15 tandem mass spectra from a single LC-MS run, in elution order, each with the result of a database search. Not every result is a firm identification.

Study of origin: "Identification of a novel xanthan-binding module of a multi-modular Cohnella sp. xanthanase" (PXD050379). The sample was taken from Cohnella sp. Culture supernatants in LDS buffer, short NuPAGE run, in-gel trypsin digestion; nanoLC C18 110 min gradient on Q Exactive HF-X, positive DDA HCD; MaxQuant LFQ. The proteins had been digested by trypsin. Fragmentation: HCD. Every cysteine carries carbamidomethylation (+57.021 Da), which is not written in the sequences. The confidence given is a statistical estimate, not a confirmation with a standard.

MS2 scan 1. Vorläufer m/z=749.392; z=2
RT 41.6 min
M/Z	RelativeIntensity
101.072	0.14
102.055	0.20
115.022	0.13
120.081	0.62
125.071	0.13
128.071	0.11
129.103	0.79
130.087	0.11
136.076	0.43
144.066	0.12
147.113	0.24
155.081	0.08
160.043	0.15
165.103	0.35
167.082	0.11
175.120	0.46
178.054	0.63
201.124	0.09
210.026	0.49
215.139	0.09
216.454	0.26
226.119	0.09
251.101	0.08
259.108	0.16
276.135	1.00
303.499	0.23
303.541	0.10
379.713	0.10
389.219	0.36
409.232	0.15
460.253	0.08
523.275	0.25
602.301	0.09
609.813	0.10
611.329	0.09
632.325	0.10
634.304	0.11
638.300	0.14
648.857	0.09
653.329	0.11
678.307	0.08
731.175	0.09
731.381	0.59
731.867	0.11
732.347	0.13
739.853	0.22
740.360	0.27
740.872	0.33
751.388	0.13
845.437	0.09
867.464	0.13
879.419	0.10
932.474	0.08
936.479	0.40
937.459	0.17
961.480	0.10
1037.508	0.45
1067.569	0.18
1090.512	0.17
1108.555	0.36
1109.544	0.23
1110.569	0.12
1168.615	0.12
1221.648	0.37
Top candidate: FQLATGQLDNPHR isolated at M+1 - almost certain
Modifications: none | Matched intensity: 36% | Cleavages seen: 9 of 12
Fragment assignments:
175.120 → y1 +R
409.232 → y3 +PH
523.275 → y4 +N
638.300 → y5 +D
751.388 → y6 +L
936.479 → y8 +GQ
1037.508 → y9 +T
1108.555 → y10 +A
1221.648 → y11 +L
611.329 → y11^2
276.135 → b2 +FQ
389.219 → b3 +L
460.253 → b4 +A
259.108 → b2-NH3
101.072 → imm. Q
120.081 → imm. F

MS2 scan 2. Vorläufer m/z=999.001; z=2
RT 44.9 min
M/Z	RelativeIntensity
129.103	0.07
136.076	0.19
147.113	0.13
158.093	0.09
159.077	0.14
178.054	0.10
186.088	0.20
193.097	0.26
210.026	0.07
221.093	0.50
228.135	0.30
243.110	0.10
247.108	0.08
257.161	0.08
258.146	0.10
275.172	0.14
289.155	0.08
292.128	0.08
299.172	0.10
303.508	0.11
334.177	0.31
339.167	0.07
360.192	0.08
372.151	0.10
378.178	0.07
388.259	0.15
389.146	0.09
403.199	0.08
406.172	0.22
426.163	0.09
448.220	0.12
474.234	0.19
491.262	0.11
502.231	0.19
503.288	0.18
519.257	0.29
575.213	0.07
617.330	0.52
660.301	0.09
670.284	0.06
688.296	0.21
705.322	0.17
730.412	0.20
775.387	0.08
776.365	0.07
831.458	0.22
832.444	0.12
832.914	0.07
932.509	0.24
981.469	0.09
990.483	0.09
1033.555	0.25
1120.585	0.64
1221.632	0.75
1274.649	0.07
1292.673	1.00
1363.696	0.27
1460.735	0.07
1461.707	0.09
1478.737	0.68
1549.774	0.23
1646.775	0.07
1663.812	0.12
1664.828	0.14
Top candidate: unidentified

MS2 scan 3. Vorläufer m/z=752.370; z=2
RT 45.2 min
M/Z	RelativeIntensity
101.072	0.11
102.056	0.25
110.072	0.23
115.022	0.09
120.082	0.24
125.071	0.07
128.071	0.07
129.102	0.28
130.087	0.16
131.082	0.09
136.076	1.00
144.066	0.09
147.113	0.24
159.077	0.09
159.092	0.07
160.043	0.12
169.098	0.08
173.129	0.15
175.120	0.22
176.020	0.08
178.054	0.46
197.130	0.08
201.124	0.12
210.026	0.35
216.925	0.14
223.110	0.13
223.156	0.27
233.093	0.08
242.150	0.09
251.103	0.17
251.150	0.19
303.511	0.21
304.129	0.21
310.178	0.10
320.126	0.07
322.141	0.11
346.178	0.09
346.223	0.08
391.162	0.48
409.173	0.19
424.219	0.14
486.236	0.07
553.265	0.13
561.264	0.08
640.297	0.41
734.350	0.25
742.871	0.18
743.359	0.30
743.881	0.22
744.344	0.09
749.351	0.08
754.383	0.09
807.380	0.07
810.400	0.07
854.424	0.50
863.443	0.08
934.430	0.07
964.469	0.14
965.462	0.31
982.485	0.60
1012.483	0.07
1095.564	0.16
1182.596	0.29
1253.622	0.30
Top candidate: unassigned

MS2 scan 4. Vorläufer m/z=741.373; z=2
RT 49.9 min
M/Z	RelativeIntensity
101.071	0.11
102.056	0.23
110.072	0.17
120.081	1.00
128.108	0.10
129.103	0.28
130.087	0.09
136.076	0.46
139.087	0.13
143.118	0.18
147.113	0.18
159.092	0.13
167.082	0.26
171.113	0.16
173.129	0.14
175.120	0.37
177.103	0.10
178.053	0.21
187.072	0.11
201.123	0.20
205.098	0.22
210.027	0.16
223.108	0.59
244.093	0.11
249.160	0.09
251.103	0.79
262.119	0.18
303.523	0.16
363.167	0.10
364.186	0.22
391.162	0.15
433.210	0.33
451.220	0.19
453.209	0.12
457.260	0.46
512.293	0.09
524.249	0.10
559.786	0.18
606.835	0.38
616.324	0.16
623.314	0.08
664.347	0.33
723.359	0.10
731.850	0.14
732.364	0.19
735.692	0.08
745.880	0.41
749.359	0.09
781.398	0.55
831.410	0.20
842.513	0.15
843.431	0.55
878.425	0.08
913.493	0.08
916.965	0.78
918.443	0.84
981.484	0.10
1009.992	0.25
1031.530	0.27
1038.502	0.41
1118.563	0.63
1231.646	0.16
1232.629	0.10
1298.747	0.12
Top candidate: SYLSLSTW(+31.99)SLHR - highly likely
Modifications: dioxidation on W8 | Matched intensity: 37% | Cleavages seen: 7 of 11
Fragment assignments:
175.120 → y1 +R
512.293 → y4 +SLH
831.410 → y6 +TW(+31.99)
918.443 → y7 +S
1031.530 → y8 +L
1118.563 → y9 +S
559.786 → y9^2
1231.646 → y10 +L
616.324 → y10^2
251.103 → b2 +SY
364.186 → b3 +L
451.220 → b4 +S
433.210 → b4-H2O
223.108 → a2
732.364 → p-H2O^2
110.072 → imm. H
136.076 → imm. Y
159.092 → imm. W

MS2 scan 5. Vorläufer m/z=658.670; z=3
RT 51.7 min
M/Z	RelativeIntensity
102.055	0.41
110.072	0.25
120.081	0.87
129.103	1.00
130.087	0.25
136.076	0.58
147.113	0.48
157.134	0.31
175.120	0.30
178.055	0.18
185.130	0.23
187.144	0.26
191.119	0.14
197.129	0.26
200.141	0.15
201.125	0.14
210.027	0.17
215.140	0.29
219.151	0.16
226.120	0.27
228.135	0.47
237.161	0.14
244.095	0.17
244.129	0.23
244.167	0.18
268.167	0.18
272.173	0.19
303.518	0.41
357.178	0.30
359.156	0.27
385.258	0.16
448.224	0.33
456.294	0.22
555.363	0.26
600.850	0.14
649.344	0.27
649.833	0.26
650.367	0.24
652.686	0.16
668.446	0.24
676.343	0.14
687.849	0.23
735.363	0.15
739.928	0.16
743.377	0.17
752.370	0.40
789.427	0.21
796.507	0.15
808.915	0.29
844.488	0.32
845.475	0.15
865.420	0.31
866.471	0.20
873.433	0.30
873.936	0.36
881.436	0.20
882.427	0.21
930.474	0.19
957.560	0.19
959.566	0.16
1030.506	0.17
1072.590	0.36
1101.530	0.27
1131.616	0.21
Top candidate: LNELENEGDDLLRESVK isolated at M+1 - highly likely
Modifications: none | Matched intensity: 27% | Cleavages seen: 5 of 16
Fragment assignments:
147.113 → y1 +K
687.849 → y12^2
752.370 → y13^2 +E
808.915 → y14^2 +L
873.433 → y15^2 +E
228.135 → b2 +LN
357.178 → b3 +E
129.103 → y1-H2O
130.087 → y1-NH3
200.141 → a2
102.055 → imm. E
873.936 → y15^2 iso1

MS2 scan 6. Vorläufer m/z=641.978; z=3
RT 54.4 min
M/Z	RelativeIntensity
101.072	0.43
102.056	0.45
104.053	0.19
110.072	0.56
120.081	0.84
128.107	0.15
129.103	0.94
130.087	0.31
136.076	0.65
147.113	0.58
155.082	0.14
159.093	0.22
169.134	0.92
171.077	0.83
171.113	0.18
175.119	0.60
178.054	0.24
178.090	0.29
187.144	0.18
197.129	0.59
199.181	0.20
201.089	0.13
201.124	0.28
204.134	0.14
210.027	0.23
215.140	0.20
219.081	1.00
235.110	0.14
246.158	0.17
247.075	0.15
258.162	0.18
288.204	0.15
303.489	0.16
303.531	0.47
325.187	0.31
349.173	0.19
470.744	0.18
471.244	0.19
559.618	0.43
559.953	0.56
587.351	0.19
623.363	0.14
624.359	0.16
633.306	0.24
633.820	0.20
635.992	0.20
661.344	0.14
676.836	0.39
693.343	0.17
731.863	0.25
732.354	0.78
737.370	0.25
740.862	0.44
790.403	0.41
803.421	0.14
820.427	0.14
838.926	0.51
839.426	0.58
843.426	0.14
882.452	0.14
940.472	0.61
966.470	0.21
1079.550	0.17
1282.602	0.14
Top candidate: DMPVQAGFHPYFISADK isolated at M+1 - highly likely
Modifications: none | Matched intensity: 53% | Cleavages seen: 7 of 16
Fragment assignments:
147.113 → y1 +K
843.426 → y7
940.472 → y8 +P
470.744 → y8^2
676.836 → y12^2
740.862 → y13^2 +Q
790.403 → y14^2 +V
838.926 → y15^2 +P
559.618 → y15^3
247.075 → b2 +DM
129.103 → y1-H2O
130.087 → y1-NH3
731.863 → y13-H2O^2
732.354 → y13-NH3^2
219.081 → a2
325.187 → internal PVQ
101.072 → imm. Q
104.053 → imm. M
110.072 → imm. H
120.081 → imm. F
136.076 → imm. Y
471.244 → y8^2 iso1
559.953 → y15^3 iso1
839.426 → y15^2 iso1

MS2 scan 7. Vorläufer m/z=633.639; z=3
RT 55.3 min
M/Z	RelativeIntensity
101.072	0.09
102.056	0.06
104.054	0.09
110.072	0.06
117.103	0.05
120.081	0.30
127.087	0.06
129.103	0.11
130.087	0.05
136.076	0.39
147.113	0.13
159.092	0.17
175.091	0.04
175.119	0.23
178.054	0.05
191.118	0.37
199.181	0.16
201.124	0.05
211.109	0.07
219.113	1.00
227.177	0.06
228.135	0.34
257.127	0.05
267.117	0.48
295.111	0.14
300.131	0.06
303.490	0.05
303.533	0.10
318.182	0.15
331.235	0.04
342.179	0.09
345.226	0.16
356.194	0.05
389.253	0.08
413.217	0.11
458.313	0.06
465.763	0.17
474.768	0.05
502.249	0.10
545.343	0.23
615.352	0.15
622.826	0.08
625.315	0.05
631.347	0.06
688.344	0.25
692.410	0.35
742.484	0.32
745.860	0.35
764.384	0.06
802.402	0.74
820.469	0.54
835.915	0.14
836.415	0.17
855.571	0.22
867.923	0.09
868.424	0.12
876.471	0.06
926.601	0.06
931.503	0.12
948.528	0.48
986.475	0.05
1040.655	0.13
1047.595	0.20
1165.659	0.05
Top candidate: YMLDMIQPMRDDLTR isolated at M+1 - almost certain
Modifications: none | Matched intensity: 30% | Cleavages seen: 8 of 14
Fragment assignments:
175.119 → y1 +R
389.253 → y3 +LT
502.249 → y8^2
622.826 → y10^2 +IQ
688.344 → y11^2 +M
745.860 → y12^2 +D
802.402 → y13^2 +L
867.923 → y14^2 +M
295.111 → b2 +YM
986.475 → y8-NH3
267.117 → a2
101.072 → imm. Q
104.054 → imm. M
136.076 → imm. Y
868.424 → y14^2 iso1

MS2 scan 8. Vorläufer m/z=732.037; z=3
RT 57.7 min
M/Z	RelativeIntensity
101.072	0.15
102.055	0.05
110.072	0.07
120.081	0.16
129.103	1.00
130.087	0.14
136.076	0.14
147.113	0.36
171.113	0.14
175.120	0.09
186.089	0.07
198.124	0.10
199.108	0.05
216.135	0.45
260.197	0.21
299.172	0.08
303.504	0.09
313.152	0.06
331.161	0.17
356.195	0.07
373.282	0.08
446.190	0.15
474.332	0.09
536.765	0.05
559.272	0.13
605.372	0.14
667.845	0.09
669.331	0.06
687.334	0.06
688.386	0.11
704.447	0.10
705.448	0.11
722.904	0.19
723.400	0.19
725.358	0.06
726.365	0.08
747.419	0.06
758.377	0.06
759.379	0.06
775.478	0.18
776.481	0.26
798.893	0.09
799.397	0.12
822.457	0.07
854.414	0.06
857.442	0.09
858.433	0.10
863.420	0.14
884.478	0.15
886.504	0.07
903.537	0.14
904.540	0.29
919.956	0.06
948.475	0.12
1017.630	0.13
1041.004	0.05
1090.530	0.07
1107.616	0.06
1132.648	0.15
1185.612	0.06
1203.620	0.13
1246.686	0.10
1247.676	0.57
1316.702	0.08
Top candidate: IGQGIEFDYSTVHAVW(+31.99)ALR - more likely than not or IGQGIEFDYSTVHAVW(+31.99)AIR - less likely
I/L variants: identical fragment masses.
Fragment assignments under the best match:
175.120 → y1 +R
747.419 → y6
884.478 → y7 +H
667.845 → y11^2
725.358 → y12^2 +D
798.893 → y13^2 +F
863.420 → y14^2 +E
919.956 → y15^2 +I
948.475 → y16^2 +G
1041.004 → y18^2 +GQ
171.113 → b2 +IG
299.172 → b3 +Q
356.195 → b4 +G
854.414 → y14-H2O^2
726.365 → p-NH3^3
101.072 → imm. Q
102.055 → imm. E
110.072 → imm. H
120.081 → imm. F
136.076 → imm. Y
799.397 → y13^2 iso1

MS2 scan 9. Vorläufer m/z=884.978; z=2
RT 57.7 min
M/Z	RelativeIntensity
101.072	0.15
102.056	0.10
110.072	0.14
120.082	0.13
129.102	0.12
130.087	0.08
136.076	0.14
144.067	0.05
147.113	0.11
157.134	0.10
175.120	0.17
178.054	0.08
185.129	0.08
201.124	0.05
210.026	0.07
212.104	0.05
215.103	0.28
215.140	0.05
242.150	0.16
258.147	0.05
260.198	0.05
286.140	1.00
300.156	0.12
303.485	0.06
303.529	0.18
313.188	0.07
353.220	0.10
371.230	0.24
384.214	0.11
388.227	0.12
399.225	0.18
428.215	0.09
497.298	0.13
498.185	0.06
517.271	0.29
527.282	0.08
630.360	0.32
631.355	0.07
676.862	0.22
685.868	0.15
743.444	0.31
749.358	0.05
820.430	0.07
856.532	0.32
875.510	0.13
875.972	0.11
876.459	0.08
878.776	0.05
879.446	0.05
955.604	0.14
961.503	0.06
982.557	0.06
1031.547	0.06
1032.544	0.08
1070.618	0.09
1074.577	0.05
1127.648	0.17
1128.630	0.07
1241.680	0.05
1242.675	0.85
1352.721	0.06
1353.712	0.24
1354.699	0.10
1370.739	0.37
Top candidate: VDALQN(+0.98)GDVLLLENVR - almost certain
Modifications: deamidation on N6 | Matched intensity: 71% | Cleavages seen: 13 of 15
Fragment assignments:
175.120 → y1 +R
388.227 → y3 +NV
517.271 → y4 +E
630.360 → y5 +L
743.444 → y6 +L
856.532 → y7 +L
955.604 → y8 +V
1070.618 → y9 +D
1127.648 → y10 +G
1242.675 → y11 +N(+0.98)
1370.739 → y12 +Q
685.868 → y12^2
215.103 → b2 +VD
286.140 → b3 +A
399.225 → b4 +L
527.282 → b5 +Q
1352.721 → y12-H2O
1353.712 → y12-NH3
676.862 → y12-H2O^2
258.147 → a3
371.230 → a4
875.972 → p-H2O^2
876.459 → p-NH3^2
157.134 → internal AL-CO
185.129 → internal AL
242.150 → internal LQ
300.156 → internal DAL
313.188 → internal ALQ
428.215 → internal DALQ
101.072 → imm. Q
102.056 → imm. E

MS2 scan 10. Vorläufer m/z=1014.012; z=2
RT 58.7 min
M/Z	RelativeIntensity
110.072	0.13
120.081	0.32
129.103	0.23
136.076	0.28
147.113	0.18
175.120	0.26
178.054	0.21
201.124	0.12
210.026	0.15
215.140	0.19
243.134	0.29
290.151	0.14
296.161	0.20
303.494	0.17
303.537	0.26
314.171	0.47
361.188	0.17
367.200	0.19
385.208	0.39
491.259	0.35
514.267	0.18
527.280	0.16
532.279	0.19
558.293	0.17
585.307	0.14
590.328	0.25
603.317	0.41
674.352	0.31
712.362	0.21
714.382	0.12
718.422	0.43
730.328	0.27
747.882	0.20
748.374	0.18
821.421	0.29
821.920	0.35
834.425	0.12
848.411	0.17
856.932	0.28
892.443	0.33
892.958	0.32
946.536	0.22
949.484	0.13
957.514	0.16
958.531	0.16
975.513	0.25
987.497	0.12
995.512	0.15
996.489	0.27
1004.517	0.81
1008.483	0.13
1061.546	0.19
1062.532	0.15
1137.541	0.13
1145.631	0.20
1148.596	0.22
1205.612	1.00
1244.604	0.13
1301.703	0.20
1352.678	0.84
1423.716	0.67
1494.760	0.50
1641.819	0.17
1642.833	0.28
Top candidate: ELAAFAAFGSDLDKVTQSR isolated at M+1 - highly likely
Modifications: none | Matched intensity: 68% | Cleavages seen: 14 of 18
Fragment assignments:
175.120 → y1 +R
491.259 → y4 +TQS
590.328 → y5 +V
718.422 → y6 +K
946.536 → y8 +LD
1061.546 → y9 +D
1148.596 → y10 +S
1205.612 → y11 +G
1352.678 → y12 +F
1423.716 → y13 +A
712.362 → y13^2
1494.760 → y14 +A
747.882 → y14^2
1641.819 → y15 +F
856.932 → y16^2 +A
892.443 → y17^2 +A
243.134 → b2 +EL
314.171 → b3 +A
385.208 → b4 +A
532.279 → b5 +F
603.317 → b6 +A
674.352 → b7 +A
821.421 → b8 +F
848.411 → y16-NH3^2
296.161 → b3-H2O
367.200 → b4-H2O
514.267 → b5-H2O
585.307 → b6-H2O
215.140 → a2
1004.517 → p-H2O^2
201.124 → internal VT
290.151 → internal AAF
361.188 → internal AAFA
120.081 → imm. F
1642.833 → y15 iso1

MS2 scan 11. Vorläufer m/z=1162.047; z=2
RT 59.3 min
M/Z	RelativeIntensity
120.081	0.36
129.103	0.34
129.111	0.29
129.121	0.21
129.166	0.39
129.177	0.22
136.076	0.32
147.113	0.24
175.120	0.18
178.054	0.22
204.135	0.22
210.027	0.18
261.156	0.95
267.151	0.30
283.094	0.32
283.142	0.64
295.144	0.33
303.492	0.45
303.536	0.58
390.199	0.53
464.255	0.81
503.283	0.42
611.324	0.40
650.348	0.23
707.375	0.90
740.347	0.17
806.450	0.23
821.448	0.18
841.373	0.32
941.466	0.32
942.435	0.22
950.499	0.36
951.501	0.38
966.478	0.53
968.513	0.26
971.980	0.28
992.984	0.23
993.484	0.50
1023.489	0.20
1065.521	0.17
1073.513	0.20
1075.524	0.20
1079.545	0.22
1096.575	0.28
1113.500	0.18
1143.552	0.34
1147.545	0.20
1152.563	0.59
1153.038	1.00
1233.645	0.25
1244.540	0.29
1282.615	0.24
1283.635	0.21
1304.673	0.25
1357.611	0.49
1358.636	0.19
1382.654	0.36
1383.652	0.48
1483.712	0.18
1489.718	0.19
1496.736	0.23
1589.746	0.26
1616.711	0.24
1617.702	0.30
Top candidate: FFETDADLTSEDPLEFPGYK isolated at M+2 - highly likely
Modifications: none | Matched intensity: 23% | Cleavages seen: 8 of 19
Fragment assignments:
147.113 → y1 +K
464.255 → y4 +PGY
611.324 → y5 +F
740.347 → y6 +E
950.499 → y8 +PL
1065.521 → y9 +D
1382.654 → y12 +TSE
295.144 → b2 +FF
129.103 → y1-H2O
267.151 → a2
120.081 → imm. F
136.076 → imm. Y
951.501 → y8 iso1
1383.652 → y12 iso1

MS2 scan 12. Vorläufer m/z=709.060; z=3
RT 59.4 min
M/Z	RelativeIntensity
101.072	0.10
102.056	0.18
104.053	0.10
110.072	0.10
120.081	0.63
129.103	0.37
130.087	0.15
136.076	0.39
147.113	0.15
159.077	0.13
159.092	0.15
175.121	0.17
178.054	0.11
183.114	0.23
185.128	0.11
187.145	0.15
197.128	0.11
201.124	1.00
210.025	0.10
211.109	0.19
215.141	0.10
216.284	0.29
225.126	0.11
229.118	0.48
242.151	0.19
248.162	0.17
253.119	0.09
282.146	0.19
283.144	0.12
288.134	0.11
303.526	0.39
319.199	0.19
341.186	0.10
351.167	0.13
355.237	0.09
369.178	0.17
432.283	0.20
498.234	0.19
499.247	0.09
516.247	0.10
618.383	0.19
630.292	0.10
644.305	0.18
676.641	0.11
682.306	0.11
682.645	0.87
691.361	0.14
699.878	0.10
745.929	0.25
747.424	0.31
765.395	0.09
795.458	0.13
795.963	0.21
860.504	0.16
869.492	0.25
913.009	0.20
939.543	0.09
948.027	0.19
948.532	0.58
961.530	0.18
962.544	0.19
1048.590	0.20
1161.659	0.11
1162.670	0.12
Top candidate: EVASFVSNKLSTIESVIATK isolated at M+2 - highly likely or EVASFVSN(+0.98)KLSTIESVIATK isolated at M+1 - less likely
The extra dalton could be deamidation or an isotope peak.
Modifications: none | Matched intensity: 55% | Cleavages seen: 12 of 19
Fragment assignments under the best match:
147.113 → y1 +K
248.162 → y2 +T
319.199 → y3 +A
432.283 → y4 +I
618.383 → y6 +SV
747.424 → y7 +E
860.504 → y8 +I
1048.590 → y10 +ST
1161.659 → y11 +L
745.929 → y14^2 +SNK
795.458 → y15^2 +V
948.027 → y18^2 +ASF
229.118 → b2 +EV
129.103 → y1-H2O
130.087 → y1-NH3
211.109 → b2-H2O
282.146 → b3-H2O
369.178 → b4-H2O
516.247 → b5-H2O
102.056 → a1
201.124 → a2
159.077 → internal AS
185.128 → internal IA
187.145 → internal TI-CO
197.128 → internal TI-H2O
215.141 → internal TI
120.081 → imm. F
795.963 → y15^2 iso1
948.532 → y18^2 iso1
1162.670 → y11 iso1

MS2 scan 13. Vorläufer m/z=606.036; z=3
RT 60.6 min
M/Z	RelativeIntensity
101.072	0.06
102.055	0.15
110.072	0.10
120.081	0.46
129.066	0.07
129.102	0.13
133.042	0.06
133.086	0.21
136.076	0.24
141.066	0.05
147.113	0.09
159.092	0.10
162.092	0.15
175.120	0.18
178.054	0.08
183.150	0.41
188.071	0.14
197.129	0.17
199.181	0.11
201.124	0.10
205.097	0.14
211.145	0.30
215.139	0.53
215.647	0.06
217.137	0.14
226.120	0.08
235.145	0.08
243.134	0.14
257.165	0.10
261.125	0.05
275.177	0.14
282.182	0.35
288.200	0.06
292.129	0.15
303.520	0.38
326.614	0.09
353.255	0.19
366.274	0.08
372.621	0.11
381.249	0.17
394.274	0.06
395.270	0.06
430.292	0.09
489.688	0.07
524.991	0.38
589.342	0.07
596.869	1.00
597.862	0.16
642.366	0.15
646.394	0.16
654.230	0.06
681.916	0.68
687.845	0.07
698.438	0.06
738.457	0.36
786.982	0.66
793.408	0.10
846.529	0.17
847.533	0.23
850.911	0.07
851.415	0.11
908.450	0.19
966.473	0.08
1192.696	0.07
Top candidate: ELPLALPQLVVPDVRR isolated at M+1 - highly likely
Modifications: none | Matched intensity: 34% | Cleavages seen: 7 of 15
Fragment assignments:
175.120 → y1 +R
430.292 → y3 +VR
215.647 → y3^2
642.366 → y5 +PD
646.394 → y11^2
681.916 → y12^2 +A
738.457 → y13^2 +L
786.982 → y14^2 +P
524.991 → y14^3
243.134 → b2 +EL
102.055 → a1
215.139 → a2
282.182 → internal PLA
101.072 → imm. Q

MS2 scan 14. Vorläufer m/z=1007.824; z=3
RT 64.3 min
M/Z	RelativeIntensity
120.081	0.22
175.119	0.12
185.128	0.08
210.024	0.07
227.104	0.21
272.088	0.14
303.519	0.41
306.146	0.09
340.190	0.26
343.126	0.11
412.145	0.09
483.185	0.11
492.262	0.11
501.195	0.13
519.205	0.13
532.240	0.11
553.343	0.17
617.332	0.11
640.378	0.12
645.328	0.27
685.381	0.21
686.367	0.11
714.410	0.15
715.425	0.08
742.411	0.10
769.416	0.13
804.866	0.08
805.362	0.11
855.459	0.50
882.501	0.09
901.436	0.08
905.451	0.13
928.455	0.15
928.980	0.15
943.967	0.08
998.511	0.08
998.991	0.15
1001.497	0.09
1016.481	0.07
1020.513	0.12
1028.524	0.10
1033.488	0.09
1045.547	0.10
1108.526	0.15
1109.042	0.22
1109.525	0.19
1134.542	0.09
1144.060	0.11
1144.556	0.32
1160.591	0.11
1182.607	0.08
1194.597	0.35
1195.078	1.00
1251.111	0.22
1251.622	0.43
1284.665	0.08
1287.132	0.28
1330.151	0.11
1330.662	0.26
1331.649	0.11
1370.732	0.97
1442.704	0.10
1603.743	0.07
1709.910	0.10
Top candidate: DSSASAITACGLLEIASQ(+0.98)LDESDPERQR isolated at M+1 - about even or DSSASAITACGLLEIASQLDESDPERQR isolated at M+2 - about even
The extra dalton could be deamidation or an isotope peak.
Fragment assignments under the best match:
175.119 → y1 +R
685.381 → y5
1016.481 → y8 +ESD
943.967 → y16^2
1109.042 → y19^2 +CGL
1144.556 → y20^2 +A
1195.078 → y21^2 +T
1251.622 → y22^2 +I
1287.132 → y23^2 +A
1330.662 → y24^2 +S
519.205 → b6
1134.542 → b12
1020.513 → y18-NH3^2
272.088 → b3-H2O
343.126 → b4-H2O
501.195 → b6-H2O
1001.497 → p-H2O^3

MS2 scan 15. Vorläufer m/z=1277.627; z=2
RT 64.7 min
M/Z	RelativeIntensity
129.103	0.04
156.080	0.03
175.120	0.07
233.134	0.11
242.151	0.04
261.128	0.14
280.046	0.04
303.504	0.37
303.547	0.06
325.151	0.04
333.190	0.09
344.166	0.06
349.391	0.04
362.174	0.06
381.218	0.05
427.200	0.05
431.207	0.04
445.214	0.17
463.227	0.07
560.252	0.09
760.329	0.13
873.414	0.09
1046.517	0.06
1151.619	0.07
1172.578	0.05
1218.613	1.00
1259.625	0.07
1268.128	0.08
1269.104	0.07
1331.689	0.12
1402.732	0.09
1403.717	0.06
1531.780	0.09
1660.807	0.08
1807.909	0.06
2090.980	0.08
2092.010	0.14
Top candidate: M(+15.99)ITTPWFEEAIPFQEAAEIGTR isolated at M+1 - almost certain
Modifications: oxidation on M1 | Matched intensity: 66% | Cleavages seen: 11 of 21
Fragment assignments:
175.120 → y1 +R
333.190 → y3 +GT
1218.613 → y11
1331.689 → y12 +I
1402.732 → y13 +A
1531.780 → y14 +E
1660.807 → y15 +E
1807.909 → y16 +F
2090.980 → y18 +PW
261.128 → b2 +M(+15.99)I
362.174 → b3 +T
463.227 → b4 +T
344.166 → b3-H2O
445.214 → b4-H2O
233.134 → a2
1268.128 → p-H2O^2
431.207 → internal PWF
560.252 → internal PWFE
760.329 → internal PWFEEA